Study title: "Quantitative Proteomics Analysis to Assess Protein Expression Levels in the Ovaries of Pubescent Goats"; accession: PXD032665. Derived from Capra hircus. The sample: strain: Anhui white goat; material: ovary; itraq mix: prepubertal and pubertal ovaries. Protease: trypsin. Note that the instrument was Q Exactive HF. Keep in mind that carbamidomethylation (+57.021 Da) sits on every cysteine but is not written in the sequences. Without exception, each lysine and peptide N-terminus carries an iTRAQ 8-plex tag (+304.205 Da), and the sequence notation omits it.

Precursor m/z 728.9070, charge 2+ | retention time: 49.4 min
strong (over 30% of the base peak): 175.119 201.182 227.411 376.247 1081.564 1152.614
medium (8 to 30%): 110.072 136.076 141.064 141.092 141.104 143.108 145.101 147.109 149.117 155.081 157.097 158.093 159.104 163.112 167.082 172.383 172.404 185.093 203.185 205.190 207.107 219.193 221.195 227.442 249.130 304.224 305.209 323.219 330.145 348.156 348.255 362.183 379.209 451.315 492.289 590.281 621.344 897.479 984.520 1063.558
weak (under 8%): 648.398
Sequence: APSYIEIFGR
Confidence in the match: high, 99%
Next best: none found
Modifications: only the fixed ones
Elemental formula: C61[13C]7H105N16[15N]O18
Calculated monoisotopic mass: 1455.8029 Da
Share of listed intensity explained: 42%
Backbone bonds with an ion: 7 of 9
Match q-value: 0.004
Source protein: Ubiquitin protein ligase E3 component n-recognin 4 (UBR4, A0A452FNZ8)
Precursor neutral mass: 1455.799 Da
Order not shown by the fragments: Y4-I5, F8-G9
Fragment ions: [(175.119, "y1"), (379.209, "y3"), (492.289, "y4"), (621.344, "y5"), (897.479, "y7"), (984.520, "y8"), (1081.564, "y9"), (376.247, "b1"), (158.093, "y1-NH3"), (362.183, "y3-NH3"), (1063.558, "y9-H2O"), (348.255, "a1"), (330.145, "int(PSY-H2O)"), (348.156, "int(PSY)"), (590.281, "int(PSYIE)"), (136.076, "immonium Y")]